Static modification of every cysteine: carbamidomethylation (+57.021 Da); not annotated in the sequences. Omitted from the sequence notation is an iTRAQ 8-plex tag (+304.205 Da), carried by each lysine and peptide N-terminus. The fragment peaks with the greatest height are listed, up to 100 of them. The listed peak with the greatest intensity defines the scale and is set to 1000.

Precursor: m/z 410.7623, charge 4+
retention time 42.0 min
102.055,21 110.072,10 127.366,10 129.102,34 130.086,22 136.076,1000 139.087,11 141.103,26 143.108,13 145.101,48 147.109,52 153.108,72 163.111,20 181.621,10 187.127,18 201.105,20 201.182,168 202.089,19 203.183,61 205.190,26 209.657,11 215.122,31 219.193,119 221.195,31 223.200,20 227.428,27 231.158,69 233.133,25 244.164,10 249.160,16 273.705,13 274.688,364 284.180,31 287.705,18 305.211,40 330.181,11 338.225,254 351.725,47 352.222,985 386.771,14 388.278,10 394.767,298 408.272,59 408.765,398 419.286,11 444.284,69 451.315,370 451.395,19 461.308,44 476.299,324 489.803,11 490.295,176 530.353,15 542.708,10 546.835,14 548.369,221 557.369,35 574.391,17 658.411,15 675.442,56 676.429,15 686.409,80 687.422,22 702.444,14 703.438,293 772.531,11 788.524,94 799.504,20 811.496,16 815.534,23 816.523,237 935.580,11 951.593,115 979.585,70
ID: RLELYLPK (prob. 99%)
Molecular formula: C63[13C]14H130N18[15N]2O18
Precursor error: -5.0 ppm
Matched intensity: 68%
Backbone bonds with an ion: 7 of 7
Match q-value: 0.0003
Observed mass: 1639.020 Da
Stretches of unproven order: none
Peak labels: imm Y at 136.08 | b3++ at 352.22 | b4++ at 408.77 | y1+ at 451.32 | y2++ at 274.69 | b3+ at 703.44 | b4+ at 816.52 | y2+ at 548.37 | b5++ at 490.30 | a5+ at 951.59 | a4+ at 788.52 | b3-NH3+ at 686.41 | b5+ at 979.59 | b1++ at 231.16 | a3+ at 675.44 | b1+ at 461.31 | cleaved tag at 305.21 | b2-NH3+ at 557.37 | imm E at 102.06 | b4-NH3+ at 799.50 | b2++ at 287.71 | b2+ at 574.39 | b6++ at 546.84

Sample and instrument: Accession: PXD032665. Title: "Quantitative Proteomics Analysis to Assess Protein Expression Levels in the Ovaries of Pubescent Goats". Taxonomy: Capra hircus. Sample conditions: strain: Anhui white goat; material: ovary; itraq mix: prepubertal and pubertal ovaries. Peptides were generated by digestion with trypsin. The instrument was Q Exactive HF.